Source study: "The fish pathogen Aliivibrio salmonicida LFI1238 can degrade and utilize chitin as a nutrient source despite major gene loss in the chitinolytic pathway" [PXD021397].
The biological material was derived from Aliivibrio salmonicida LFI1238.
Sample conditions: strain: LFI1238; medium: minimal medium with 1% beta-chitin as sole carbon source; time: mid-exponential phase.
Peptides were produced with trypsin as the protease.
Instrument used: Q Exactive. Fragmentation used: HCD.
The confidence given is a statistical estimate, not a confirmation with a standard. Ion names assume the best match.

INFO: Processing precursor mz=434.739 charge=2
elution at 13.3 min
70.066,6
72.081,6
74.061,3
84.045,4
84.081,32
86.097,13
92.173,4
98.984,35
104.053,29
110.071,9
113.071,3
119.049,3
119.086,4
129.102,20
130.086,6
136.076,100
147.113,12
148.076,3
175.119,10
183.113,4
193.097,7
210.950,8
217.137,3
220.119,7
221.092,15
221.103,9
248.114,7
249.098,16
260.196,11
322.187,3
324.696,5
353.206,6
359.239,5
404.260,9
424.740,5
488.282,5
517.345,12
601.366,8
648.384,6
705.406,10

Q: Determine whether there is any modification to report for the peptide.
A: The answer is no.

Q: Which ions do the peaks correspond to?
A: 147.113 is y1; 404.260 is y3; 517.345 is y4; 648.384 is y5; 324.696 is y5++; 705.406 is y6; 353.206 is y6++; 221.092 is b2; 129.102 is y1-H2O; 130.086 is y1-NH3; 193.097 is a2; 74.061 is immonium T; 84.081 is immonium K-NH3; 86.097 is immonium L/I; 104.053 is immonium M; 136.076 is immonium Y

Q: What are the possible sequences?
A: YGMLTRK, probability 0.99

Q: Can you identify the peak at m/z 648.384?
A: At m/z 648.384 the ion is y5, which denotes the last 5 residues (MLTRK), charge 1+.

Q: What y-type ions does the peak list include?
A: y1, y3, y4, y5 and y6.

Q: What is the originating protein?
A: Putative outer membrane protein (VSAL_I0165, B6EPC2), residues 303 to 309.

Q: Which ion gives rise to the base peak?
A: m/z 136.076 is labelled immonium Y, which refers to the immonium ion of tyrosine.